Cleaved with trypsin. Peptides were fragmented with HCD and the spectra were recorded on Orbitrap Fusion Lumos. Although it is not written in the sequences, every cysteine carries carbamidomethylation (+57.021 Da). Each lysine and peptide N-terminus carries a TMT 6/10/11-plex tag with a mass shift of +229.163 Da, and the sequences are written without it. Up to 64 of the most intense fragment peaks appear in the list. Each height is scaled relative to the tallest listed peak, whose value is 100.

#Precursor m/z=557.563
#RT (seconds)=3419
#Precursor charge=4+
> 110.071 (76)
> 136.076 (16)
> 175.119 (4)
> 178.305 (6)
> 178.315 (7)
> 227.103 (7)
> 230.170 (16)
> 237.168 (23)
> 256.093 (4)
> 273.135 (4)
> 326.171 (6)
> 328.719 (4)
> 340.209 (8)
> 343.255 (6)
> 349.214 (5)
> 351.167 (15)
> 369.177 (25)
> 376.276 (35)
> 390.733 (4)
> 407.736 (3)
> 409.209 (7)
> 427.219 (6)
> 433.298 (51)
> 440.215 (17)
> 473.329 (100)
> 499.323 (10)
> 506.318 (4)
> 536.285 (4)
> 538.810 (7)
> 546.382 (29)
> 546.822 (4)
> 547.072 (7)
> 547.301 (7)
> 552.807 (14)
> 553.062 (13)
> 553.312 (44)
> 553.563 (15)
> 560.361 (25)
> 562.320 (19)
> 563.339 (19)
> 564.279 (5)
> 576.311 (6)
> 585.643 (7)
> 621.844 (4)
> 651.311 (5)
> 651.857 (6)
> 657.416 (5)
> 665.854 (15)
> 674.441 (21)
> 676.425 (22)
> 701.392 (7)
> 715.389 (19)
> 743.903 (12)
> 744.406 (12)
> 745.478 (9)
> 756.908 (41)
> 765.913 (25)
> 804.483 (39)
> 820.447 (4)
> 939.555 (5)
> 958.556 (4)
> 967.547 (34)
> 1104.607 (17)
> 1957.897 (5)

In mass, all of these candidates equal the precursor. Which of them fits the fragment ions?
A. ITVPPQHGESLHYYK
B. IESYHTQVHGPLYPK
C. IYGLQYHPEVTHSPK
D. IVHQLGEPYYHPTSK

Chosen: C (IYGLQYHPEVTHSPK). Matching b and y ions: 2 for A, 5 for B, 18 for C and 3 for D.

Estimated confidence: 0.99
Fragment assignments: H immonium (110.071); Y immonium (136.076); internal PE (227.103); tag ion (230.170); y(2)++ (237.168); internal PEV (326.171); y(4)-H2O++ (340.209); b(1) (343.255); y(4)++ (349.214); y(1) (376.276); y(5)-H2O++ (390.733); internal PEVT (427.219); y(2) (473.329); b(2) (506.318); b(7)++ (552.807); parent-H2O++++ (553.062); parent-NH3++++ (553.312); parent-NH3++++ isotope (553.563); y(3) (560.361); y(8)++ (562.320); b(3) (563.339); internal PEVTH (564.279); b(13)+++ (585.643); y(9)-H2O++ (621.844); internal PEVTHS (651.311); b(9)++ (665.854); b(4) (676.425); b(10)++ (715.389); b(11)-H2O++ (756.908); b(11)++ (765.913); b(5) (804.483); a(6) (939.555); b(6) (967.547); b(7) (1104.607)